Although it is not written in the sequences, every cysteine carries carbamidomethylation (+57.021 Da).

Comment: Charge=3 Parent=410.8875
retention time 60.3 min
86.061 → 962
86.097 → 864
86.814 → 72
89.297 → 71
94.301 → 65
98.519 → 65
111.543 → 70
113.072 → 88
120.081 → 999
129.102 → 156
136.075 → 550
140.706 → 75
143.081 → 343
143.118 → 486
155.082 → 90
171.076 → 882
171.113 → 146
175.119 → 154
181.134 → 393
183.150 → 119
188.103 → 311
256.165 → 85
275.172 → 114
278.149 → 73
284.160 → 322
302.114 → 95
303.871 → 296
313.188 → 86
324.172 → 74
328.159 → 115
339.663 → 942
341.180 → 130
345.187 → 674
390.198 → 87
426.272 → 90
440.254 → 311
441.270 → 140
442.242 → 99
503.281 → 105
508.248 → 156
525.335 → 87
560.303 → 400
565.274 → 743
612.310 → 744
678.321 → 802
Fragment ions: [(175.12, "y1 +R"), (345.19, "y3 +P[+15.9949]G"), (508.25, "y4 +Y"), (565.27, "y5 +G"), (678.32, "y6 +P[+15.9949]"), (339.66, "y6++"), (171.11, "b2 +LG"), (440.25, "b5 +VP[+15.9949]G"), (328.16, "y3-NH3"), (143.12, "a2"), (143.08, "internal-P[+15.9949]G-CO"), (171.08, "internal-P[+15.9949]G"), (284.16, "internal-P[+15.9949]GL"), (341.18, "internal-GLP[+15.9949]G"), (86.10, "imm. L/I"), (136.08, "imm. Y")]
Candidates:
- LGVP[+15.9949]GLP[+15.9949]GYP[+15.9949]GR (moderate, 70%)
Observed mass: 1229.641 Da

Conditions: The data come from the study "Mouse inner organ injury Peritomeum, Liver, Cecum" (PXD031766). The sample was obtained from Mus musculus. NHS-EZ-LINK biotin-labeled matrix pulled down with streptavidin; FASP digestion with Lys-C and trypsin; nano-LC C18 (HSS T3, 105 min gradient) on Q Exactive HF, data-dependent top 10, label-free quantification. Recorded for this sample: strain: C57BL/6J; genotype: wild type; material: peritoneum; site: distant wound; treatment: surface matrix labeling with NHS-biotin and distant injury; time: 24 hours post injury; extract: streptavidin pulldown of biotin-labeled matrix. The proteins underwent trypsin digestion. Precursors were fragmented using HCD; instrument: Q Exactive HF.